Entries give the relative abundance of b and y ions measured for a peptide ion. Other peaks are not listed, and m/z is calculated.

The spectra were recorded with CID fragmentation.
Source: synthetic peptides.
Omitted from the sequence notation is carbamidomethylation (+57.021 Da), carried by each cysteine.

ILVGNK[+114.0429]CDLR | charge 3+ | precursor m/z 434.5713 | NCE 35
538.269 / 10000 (y8^2)
227.175 / 1000 (b2)
488.735 / 800 (y7^2)
594.811 / 800 (y9^2)
288.203 / 600 (y2)
403.230 / 200 (y3)
507.755 / 200 (b8^2)
563.261 / 100 (y4)

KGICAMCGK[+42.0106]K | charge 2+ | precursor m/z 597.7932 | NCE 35
1066.484 / 10000 (y9)
896.379 / 5801 (y7)
1048.474 / 3799 (b9)
736.348 / 3401 (y6)
534.270 / 2600 (y4)
665.311 / 2200 (y5)
1009.463 / 1500 (y8)
374.240 / 1200 (y3)
661.316 / 1100 (b6)
821.347 / 1000 (b7)
878.368 / 1000 (b8)
299.208 / 800 (b3)
459.238 / 700 (b4)
530.276 / 700 (b5)
317.218 / 500 (y2)
505.235 / 400 (y8^2)
448.693 / 300 (y7^2)
331.162 / 200 (b6^2)
439.688 / 200 (b8^2)
524.740 / 200 (b9^2)
186.124 / 100 (b2)
368.678 / 100 (y6^2)
411.177 / 100 (b7^2)

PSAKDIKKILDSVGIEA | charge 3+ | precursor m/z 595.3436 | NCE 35
783.467 / 10000 (b15^2)
847.988 / 5853 (b16^2)
522.800 / 4719 (y10^2)
726.925 / 3021 (b14^2)
643.390 / 1510 (y12^2)
698.414 / 1321 (b13^2)
499.251 / 944 (b5)
605.364 / 566 (b11^2)
219.098 / 378 (y2)
547.850 / 378 (b10^2)
575.304 / 378 (y6)
800.469 / 378 (y15^2)
843.985 / 378 (y16^2)
612.335 / 189 (b6)
648.880 / 189 (b12^2)
690.330 / 189 (y7)
740.430 / 189 (b7)

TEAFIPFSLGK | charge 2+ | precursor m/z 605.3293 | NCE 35
648.372 / 10000 (y6)
979.561 / 7002 (y9)
761.456 / 3799 (y7)
562.287 / 3401 (b5)
908.524 / 3000 (y8)
231.098 / 2000 (b2)
449.203 / 1801 (b4)
302.135 / 1600 (b3)
404.250 / 300 (y4)
1006.524 / 300 (b9)
454.766 / 200 (y8^2)
490.284 / 200 (y9^2)
204.134 / 100 (y2)
551.319 / 100 (y5)
806.408 / 100 (b7)

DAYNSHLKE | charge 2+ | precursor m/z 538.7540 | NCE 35
445.722 / 10000 (y7^2)
481.241 / 7100 (y8^2)
801.353 / 7100 (b7)
727.373 / 6602 (y6)
890.437 / 3799 (y7)
276.155 / 3501 (y2)
465.227 / 3401 (b8^2)
613.330 / 3401 (y5)
929.448 / 2900 (b8)
389.239 / 2600 (y3)
688.269 / 2500 (b6)
526.298 / 1600 (y4)
350.135 / 1300 (b3)
187.071 / 1100 (b2)
464.178 / 900 (b4)
364.190 / 400 (y6^2)
551.210 / 300 (b5)
401.180 / 100 (b7^2)

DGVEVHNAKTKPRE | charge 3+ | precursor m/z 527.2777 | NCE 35
654.855 / 10000 (y11^2)
590.333 / 5801 (y10^2)
540.799 / 4399 (y9^2)
401.167 / 1801 (b4)
472.270 / 1801 (y8^2)
704.389 / 1200 (y12^2)
630.357 / 1000 (y5)
500.235 / 500 (b5)
637.294 / 500 (b6)
732.900 / 500 (y13^2)
272.124 / 400 (b3)
415.248 / 400 (y7^2)
315.682 / 300 (y5^2)
822.374 / 300 (b8)
379.730 / 200 (y6^2)
475.738 / 200 (b9^2)
758.452 / 200 (y6)
950.469 / 200 (b9)
173.056 / 100 (b2)
716.886 / 100 (b13^2)
829.489 / 100 (y7)

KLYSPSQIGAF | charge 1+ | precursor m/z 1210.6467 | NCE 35
917.509 / 10000 (b8)
1045.568 / 8701 (b10)
719.372 / 5400 (y7)
804.425 / 2900 (b7)
806.404 / 2300 (y8)
676.366 / 2100 (b6)
974.531 / 1801 (b9)
969.468 / 900 (y9)
492.282 / 500 (b4)
535.287 / 500 (y5)
1082.552 / 400 (y10)
589.334 / 300 (b5)
405.250 / 200 (b3)
622.320 / 200 (y6)
407.229 / 100 (y4)

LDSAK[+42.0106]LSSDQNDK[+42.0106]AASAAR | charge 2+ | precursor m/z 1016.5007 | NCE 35
1362.624 / 10000 (y13)
1275.592 / 4600 (y12)
1475.708 / 4600 (y14)
1188.560 / 2800 (y11)
546.299 / 2500 (y6)
404.225 / 2300 (y4)
475.262 / 2200 (y5)
1073.533 / 2200 (y10)
823.411 / 1899 (y15^2)
945.475 / 1899 (y9)
716.405 / 1700 (y7)
670.377 / 1400 (b6)
1628.776 / 1400 (b15)
831.432 / 1200 (y8)
959.468 / 1200 (b9)
557.293 / 1100 (b5)
1486.702 / 1100 (b13)
1557.739 / 1100 (b14)
1316.596 / 900 (b12)
757.409 / 800 (b7)
902.445 / 800 (y17^2)
1087.527 / 600 (b10)
1201.570 / 600 (b11)
1715.808 / 600 (b16)
1857.882 / 600 (b18)
858.929 / 500 (y16^2)
893.926 / 500 (b17^2)
1786.845 / 500 (b17)
317.193 / 300 (y3)
814.892 / 300 (b15^2)
844.441 / 300 (b8)
959.959 / 300 (y18^2)
1645.814 / 200 (y15)
1716.851 / 200 (y16)
387.187 / 100 (b4)
537.270 / 100 (y10^2)

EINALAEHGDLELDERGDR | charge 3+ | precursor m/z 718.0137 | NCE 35
806.372 / 10000 (y14^2)
706.332 / 7798 (y12^2)
637.802 / 5898 (y11^2)
862.914 / 5698 (y15^2)
770.853 / 4399 (y13^2)
955.454 / 4399 (y17^2)
551.778 / 3701 (y9^2)
898.432 / 2500 (y16^2)
316.659 / 2400 (y5^2)
989.465 / 1899 (y8)
428.214 / 800 (b4)
430.715 / 800 (y7^2)
632.311 / 800 (y5)
609.291 / 500 (y10^2)
1050.485 / 500 (b10)
252.138 / 400 (y4^2)
357.177 / 400 (b3)
495.236 / 400 (y8^2)
541.298 / 400 (b5)
860.422 / 400 (y7)
878.437 / 400 (b8)
1520.723 / 400 (b14)
612.335 / 300 (b6)
903.437 / 300 (b16^2)
1102.549 / 300 (y9)
243.134 / 200 (b2)
347.167 / 200 (y3)
374.173 / 200 (y6^2)
741.378 / 200 (b7)
1292.612 / 200 (b12)
525.746 / 100 (b10^2)
1274.597 / 100 (y11)

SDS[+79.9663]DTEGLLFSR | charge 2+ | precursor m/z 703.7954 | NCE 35
522.303 / 10000 (y4)
409.219 / 6899 (y3)
692.409 / 5400 (y6)
586.139 / 2100 (b5)
885.287 / 1899 (b8)
262.151 / 1801 (y2)
519.267 / 1400 (y9^2)
998.371 / 1400 (b9)
635.388 / 1300 (y5)
922.499 / 1300 (y8)
821.452 / 1100 (y7)
1145.440 / 1000 (b10)
1037.526 / 900 (y9)
370.065 / 700 (b3)
1232.472 / 700 (b11)
461.753 / 600 (y8^2)
485.092 / 600 (b4)
602.766 / 500 (y10^2)
660.279 / 400 (y11^2)
715.182 / 400 (b6)
346.708 / 300 (y6^2)
411.229 / 200 (y7^2)

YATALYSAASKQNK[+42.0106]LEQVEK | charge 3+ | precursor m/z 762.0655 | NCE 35
882.960 / 10000 (y15^2)
1025.544 / 6602 (y18^2)
939.502 / 4199 (y16^2)
801.428 / 3401 (y14^2)
975.021 / 2000 (y17^2)
686.875 / 1801 (y11^2)
722.394 / 1801 (y12^2)
745.409 / 1400 (y6)
1069.542 / 1300 (b19^2)
520.277 / 1200 (b5)
632.325 / 1200 (y5)
1061.063 / 1100 (y19^2)
683.340 / 1000 (b6)
643.359 / 900 (y10^2)
770.372 / 700 (b7)
912.446 / 600 (b9)
1005.021 / 600 (b18^2)
1029.557 / 600 (y8)
503.282 / 500 (y4)
628.320 / 500 (b12^2)
826.936 / 500 (b15^2)
955.486 / 500 (b17^2)
579.312 / 400 (y9^2)
891.457 / 400 (b16^2)
915.515 / 400 (y7)
375.224 / 300 (y3)
841.409 / 300 (b8)
999.478 / 300 (b10)
1127.573 / 300 (b11)
235.108 / 200 (b2)
276.155 / 200 (y2)
336.155 / 200 (b3)
407.193 / 200 (b4)
458.261 / 200 (y7^2)
515.282 / 200 (y8^2)
685.341 / 200 (b13^2)
373.208 / 100 (y6^2)
1255.632 / 100 (b12)

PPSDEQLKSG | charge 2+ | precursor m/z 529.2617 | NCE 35
767.357 / 10000 (b7)
491.746 / 5000 (b9^2)
480.735 / 3999 (y9^2)
895.452 / 3799 (b8)
397.172 / 2300 (b4)
654.273 / 1700 (b6)
960.463 / 1500 (y9)
291.166 / 1000 (y3)
661.352 / 700 (y6)
863.411 / 700 (y8)
448.230 / 600 (b8^2)
163.071 / 400 (y2)
404.250 / 300 (y4)
282.145 / 200 (b3)
776.378 / 200 (y7)
195.113 / 100 (b2)

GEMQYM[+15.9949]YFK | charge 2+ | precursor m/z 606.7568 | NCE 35
513.725 / 10000 (y7^2)
767.343 / 3501 (y5)
895.402 / 1899 (y6)
1026.442 / 1500 (y7)
457.245 / 1300 (y3)
1066.401 / 1000 (b8)
578.246 / 900 (y8^2)
446.170 / 600 (b4)
756.269 / 600 (b6)
919.332 / 600 (b7)
294.181 / 500 (y2)
318.112 / 400 (b3)
187.071 / 300 (b2)
448.205 / 200 (y6^2)

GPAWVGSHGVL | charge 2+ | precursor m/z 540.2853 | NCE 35
474.738 / 10000 (b10^2)
668.373 / 2500 (y7)
569.304 / 2100 (y6)
511.266 / 1600 (b5)
948.469 / 1400 (b10)
425.251 / 1300 (y4)
412.198 / 1200 (b4)
512.283 / 900 (y5)
854.452 / 900 (y8)
849.400 / 600 (b9)
226.119 / 300 (b3)
925.489 / 300 (y9)
568.288 / 200 (b6)
792.379 / 200 (b8)